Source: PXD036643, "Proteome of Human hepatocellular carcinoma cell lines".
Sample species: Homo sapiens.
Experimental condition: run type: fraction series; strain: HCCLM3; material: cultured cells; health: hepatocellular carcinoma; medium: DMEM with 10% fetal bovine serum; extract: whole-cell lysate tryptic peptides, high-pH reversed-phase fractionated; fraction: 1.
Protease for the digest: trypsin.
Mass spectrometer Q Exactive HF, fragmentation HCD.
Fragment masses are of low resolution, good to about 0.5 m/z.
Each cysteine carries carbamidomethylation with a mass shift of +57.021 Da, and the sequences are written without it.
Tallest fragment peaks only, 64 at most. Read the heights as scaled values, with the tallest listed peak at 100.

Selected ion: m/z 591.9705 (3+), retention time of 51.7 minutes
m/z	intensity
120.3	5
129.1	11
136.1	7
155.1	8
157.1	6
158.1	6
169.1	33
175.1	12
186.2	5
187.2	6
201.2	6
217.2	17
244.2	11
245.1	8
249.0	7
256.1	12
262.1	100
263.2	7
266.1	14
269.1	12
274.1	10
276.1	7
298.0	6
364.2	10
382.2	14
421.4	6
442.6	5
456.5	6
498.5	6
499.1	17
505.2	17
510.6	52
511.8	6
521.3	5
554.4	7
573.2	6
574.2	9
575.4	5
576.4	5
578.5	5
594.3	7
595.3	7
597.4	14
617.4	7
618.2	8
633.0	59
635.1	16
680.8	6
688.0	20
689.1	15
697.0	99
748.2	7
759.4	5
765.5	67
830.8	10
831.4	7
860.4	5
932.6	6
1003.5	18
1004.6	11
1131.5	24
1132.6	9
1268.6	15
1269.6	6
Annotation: -
Peptide: not identified